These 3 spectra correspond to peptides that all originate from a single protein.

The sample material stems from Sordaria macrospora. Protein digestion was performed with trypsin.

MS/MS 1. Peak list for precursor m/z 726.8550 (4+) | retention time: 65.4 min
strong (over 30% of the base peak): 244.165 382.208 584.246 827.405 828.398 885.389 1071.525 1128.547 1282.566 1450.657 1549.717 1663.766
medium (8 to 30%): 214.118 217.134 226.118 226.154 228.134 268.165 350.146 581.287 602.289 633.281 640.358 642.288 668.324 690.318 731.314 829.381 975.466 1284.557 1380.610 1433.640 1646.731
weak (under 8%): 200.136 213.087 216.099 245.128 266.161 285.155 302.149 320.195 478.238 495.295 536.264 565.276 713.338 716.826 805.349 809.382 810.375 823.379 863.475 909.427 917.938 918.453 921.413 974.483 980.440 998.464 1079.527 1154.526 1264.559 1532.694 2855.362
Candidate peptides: {"PDHKPDFTNTEPAVNIGPFPQWGDPK": "almost certain"}
Fragment ions: 213.087 = b2, 214.118 = internal VN, 216.099 = internal TN, 217.134 = internal PF-28, 226.118 = internal PQ, 226.154 = y2-18, 228.134 = internal NI, 244.165 = y2, 245.128 = internal PF, 266.161 = internal HK, 268.165 = internal PAV, 285.155 = internal AVN, 302.149 = internal GPF, 350.146 = b3, 382.208 = internal PAVN, 478.238 = b4, 495.295 = internal PAVNI, 536.264 = y9^2, 584.246 = internal PQWGD, 602.289 = y5, 633.281 = b11-17^2, 690.318 = b6, 713.338 = internal PFPQWG, 716.826 = b13-18^2, 809.382 = y7-18, 810.375 = y7-17, 823.379 = b15-18^2, 827.405 = y7, 918.453 = y17-17^2, 921.413 = b8-17, 975.466 = y18-17^2, 1071.525 = y9, 1128.547 = y10, 1264.559 = b11-18, 1282.566 = b11, 1433.640 = b13-17, 1450.657 = b13, 1532.694 = b14-17, 1549.717 = b14, 1646.731 = b15-17, 1663.766 = b15

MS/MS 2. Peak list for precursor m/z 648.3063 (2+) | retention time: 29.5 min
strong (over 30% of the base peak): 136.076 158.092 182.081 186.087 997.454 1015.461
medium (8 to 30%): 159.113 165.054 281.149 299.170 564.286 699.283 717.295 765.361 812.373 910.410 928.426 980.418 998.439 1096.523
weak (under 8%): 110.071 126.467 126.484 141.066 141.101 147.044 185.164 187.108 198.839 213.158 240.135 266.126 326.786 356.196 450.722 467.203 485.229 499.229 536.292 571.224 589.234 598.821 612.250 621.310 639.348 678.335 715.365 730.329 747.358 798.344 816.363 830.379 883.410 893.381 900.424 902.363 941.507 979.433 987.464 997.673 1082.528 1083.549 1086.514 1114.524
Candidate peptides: {"NAIGAHGGSYSVY": "almost certain"}
Fragment ions: 110.071 = H immonium, 136.076 = Y immonium, 158.092 = a2, 159.113 = internal SV-28, 182.081 = y1, 186.087 = b2, 187.108 = internal SV, 266.126 = internal GAH, 281.149 = y2, 299.170 = b3, 356.196 = b4, 499.229 = y10^2, 536.292 = a6, 564.286 = b6, 621.310 = b7, 678.335 = b8, 747.358 = b9-18, 765.361 = b9, 910.410 = b10-18, 928.426 = b10, 979.433 = y10-18, 987.464 = a11, 997.454 = y10, 998.439 = b11-17, 1015.461 = b11, 1096.523 = b12-18, 1114.524 = b12

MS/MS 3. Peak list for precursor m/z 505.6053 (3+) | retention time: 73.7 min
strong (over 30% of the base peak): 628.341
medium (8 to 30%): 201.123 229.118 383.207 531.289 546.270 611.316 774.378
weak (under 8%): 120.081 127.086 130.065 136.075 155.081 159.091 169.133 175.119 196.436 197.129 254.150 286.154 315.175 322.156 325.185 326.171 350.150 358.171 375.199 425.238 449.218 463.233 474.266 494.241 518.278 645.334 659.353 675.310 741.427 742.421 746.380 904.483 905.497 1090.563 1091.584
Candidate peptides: {"VEPVWYLPGVAER": "almost certain"}
Fragment ions: 127.086 = internal PG-28, 136.075 = Y immonium, 155.081 = internal PG, 159.091 = W immonium, 169.133 = internal PV-28, 175.119 = y1, 197.129 = internal PV, 201.123 = a2, 229.118 = b2, 254.150 = internal PGV, 286.154 = y2-18, 322.156 = internal WY-28, 325.185 = internal PGVA, 326.171 = b3, 350.150 = internal WY, 358.171 = y3-17, 375.199 = y3, 383.207 = internal PVW, 425.238 = b4, 449.218 = internal VWY, 463.233 = internal WYL, 474.266 = y4, 531.289 = y5, 546.270 = internal PVWY, 611.316 = b5, 628.341 = y6, 659.353 = internal PVWYL, 741.427 = y7, 774.378 = b6, 904.483 = y8, 1090.563 = y9

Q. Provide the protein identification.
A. GTP cyclohydrolase II (SMACR_07018, A0A8S8ZCW7).

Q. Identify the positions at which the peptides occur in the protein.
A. NAIGAHGGSYSVY (138-150), PDHKPDFTNTEPAVNIGPFPQWGDPK (162-187), VEPVWYLPGVAER (260-272).

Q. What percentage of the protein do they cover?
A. Sequence coverage: 52/527 residues, 10%.